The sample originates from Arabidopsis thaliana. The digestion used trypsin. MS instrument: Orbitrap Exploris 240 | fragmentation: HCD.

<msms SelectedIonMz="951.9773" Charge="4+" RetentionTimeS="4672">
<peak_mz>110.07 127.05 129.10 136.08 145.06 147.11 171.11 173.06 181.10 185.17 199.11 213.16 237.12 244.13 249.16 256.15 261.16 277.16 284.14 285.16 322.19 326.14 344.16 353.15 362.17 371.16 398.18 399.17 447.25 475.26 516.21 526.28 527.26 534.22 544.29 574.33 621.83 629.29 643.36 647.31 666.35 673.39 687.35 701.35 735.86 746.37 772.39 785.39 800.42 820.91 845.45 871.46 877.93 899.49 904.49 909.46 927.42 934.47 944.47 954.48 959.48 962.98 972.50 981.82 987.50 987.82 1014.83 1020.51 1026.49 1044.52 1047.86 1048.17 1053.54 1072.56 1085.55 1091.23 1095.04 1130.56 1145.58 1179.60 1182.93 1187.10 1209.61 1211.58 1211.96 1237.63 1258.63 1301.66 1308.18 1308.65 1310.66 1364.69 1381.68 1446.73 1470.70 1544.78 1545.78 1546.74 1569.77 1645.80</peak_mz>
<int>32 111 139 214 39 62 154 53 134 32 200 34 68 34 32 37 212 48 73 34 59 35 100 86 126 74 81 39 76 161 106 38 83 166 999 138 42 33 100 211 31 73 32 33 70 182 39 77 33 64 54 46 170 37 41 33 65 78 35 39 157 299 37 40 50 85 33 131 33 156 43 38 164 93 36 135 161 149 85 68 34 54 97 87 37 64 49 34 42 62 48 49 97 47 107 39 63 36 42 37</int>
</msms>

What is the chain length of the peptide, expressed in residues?
The peptide has 34 residues.

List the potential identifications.
GDPTYLVVENDKTLATYGINAVC[Carbamidomethyl]THLGC[Carbamidomethyl]VVPWNK [0.99]

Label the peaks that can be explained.
110.07	immonium H
129.10	y1-H2O
136.08	immonium Y
145.06	a2
147.11	y1
171.11	internal GI
173.06	b2
181.10	internal PT-H2O
185.17	internal LV-CO
199.11	internal PT
213.16	internal LV
244.13	y2-NH3
249.16	internal YL-CO
256.15	internal PW-CO
261.16	y2
277.16	internal YL
284.14	internal PW
285.16	internal GIN
344.16	internal PTY-H2O
353.15	b4-H2O
362.17	internal PTY
371.16	b4
398.18	internal PWN
475.26	internal PTYL
516.21	b5-H2O
526.28	y4-H2O
527.26	y4-NH3
534.22	b5
544.29	y4
574.33	internal PTYLV
629.29	b6-H2O
643.36	y5
647.31	b6
673.39	internal PTYLVV
735.86	y12^2+
746.37	b7
785.39	y13^2+
820.91	y14^2+
845.45	b8
877.93	y15^2+
934.47	y16^2+
944.47	y25^3+
954.48	y17-NH3^2+
959.48	y8
962.98	y17^2+
987.50	y26^3+
1020.51	y27^3+
1044.52	y18^2+
1053.54	y28^3+
1072.56	y9
1091.23	y29^3+
1095.04	y19^2+
1130.56	y20^2+
1145.58	y30^3+
1187.10	y21^2+
1209.61	y10
1237.63	y22^2+
1301.66	y23^2+
1310.66	y11
1470.70	y12
1545.78	b14
1569.77	y13